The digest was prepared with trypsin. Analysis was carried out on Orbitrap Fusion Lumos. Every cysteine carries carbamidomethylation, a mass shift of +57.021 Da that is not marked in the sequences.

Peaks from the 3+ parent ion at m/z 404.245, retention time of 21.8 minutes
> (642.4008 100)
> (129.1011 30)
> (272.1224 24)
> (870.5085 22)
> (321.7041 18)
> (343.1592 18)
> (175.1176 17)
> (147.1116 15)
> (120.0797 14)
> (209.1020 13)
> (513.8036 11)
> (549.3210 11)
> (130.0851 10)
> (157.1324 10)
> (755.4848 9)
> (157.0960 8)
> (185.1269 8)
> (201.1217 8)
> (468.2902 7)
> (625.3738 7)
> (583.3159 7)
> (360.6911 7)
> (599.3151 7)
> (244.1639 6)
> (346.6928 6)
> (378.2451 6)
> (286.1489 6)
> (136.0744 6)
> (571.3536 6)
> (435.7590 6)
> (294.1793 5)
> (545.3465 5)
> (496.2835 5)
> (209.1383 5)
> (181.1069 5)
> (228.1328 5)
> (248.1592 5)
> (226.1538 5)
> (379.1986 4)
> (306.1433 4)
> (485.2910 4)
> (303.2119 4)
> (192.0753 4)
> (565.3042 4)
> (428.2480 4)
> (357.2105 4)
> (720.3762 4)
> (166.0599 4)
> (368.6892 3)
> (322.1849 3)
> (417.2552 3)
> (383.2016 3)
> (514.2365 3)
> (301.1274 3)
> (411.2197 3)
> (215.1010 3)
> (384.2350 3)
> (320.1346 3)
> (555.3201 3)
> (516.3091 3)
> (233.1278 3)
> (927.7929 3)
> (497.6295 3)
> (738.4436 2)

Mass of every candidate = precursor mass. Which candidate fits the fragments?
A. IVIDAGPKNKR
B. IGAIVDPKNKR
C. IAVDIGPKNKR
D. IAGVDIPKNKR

Answer: D (IAGVDIPKNKR). Matched b and y ions per candidate: 7 for A, 8 for B, 9 for C and 14 for D.

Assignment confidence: 99%
Peaks accounted for: 642.40 y5 | 129.10 GV-CO internal | 272.12 GVD internal | 870.51 y7 | 321.70 y5++ | 343.16 AGVD internal | 175.12 y1 | 513.80 y9++ | 549.32 y10++ | 157.13 a2 | 755.48 y6 | 157.10 GV internal | 185.13 b2 | 468.29 PKNK internal | 625.37 y5-NH3 | 378.25 y6++ | 435.76 y7++ | 545.35 y4 | 228.13 AGV internal | 226.15 PK internal | 485.29 y8++ | 303.21 y2 | 417.26 y3 | 215.10 VD internal
Looks chimeric with: REPISHIMTK (3+), giving 147.11 y1 | 248.16 y2 | 286.15 b2 | 379.20 y3 | 383.20 b3 | 496.28 b4 | 583.32 b5 | 720.38 b6